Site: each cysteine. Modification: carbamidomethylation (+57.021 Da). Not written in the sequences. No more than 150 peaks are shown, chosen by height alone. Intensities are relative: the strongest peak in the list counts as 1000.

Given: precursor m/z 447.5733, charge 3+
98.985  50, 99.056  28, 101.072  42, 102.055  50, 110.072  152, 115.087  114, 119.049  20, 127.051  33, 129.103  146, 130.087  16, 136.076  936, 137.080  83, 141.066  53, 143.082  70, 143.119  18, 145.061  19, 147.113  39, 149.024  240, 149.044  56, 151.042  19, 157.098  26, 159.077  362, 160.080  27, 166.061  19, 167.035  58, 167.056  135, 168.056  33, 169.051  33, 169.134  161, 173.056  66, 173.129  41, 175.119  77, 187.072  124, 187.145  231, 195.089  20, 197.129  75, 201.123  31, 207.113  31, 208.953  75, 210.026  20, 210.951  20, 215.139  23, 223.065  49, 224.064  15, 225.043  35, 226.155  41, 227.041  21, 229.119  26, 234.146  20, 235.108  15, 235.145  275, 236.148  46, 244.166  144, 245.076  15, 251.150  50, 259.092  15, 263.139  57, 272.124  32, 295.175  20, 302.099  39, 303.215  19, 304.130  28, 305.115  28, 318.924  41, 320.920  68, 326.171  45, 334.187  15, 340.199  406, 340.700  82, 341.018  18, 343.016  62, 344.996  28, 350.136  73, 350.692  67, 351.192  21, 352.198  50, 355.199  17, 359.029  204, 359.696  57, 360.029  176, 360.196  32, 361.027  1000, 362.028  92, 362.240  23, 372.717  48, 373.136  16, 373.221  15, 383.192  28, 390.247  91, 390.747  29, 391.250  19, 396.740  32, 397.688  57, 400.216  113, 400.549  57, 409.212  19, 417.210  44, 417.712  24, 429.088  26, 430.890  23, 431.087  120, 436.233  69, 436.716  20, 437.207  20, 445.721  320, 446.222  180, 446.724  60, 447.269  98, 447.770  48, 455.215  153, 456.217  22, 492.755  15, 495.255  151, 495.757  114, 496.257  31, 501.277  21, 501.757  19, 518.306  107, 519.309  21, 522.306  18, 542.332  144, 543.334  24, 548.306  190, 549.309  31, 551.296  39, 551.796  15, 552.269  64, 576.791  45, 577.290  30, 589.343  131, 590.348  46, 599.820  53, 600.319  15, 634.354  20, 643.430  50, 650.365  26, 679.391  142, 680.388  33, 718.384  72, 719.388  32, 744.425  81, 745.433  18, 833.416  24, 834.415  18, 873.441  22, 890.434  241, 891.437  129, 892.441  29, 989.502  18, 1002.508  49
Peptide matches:
1. AAPVEEPVGEKSK, 0.90
Modified residues: none; Molecular formula: C58H97N15O21; Monoisotopic mass: 1339.6983 Da; Precursor error: -0.2 ppm; Precursor neutral mass: 1339.698 Da
Fragment matches: y1 147.113; y2 234.146; y3 362.240; y5 548.306; y7 744.425; y7++ 372.717; y9 1002.508; y9++ 501.757; y10++ 551.296; y11++ 599.820; y11+++ 400.216; b2 143.082; y1-H2O 129.103; y1-NH3 130.087; y9-H2O++ 492.755; a2 115.087; E immonium 102.055; y7++ isotope 373.221; y11+++ isotope 400.549; y5 isotope 549.309; y10++ isotope 551.796; y11++ isotope 600.319; y7 isotope 745.433

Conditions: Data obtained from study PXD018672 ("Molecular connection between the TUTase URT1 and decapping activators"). Species sampled: Arabidopsis thaliana. Enzyme used for proteolysis: trypsin.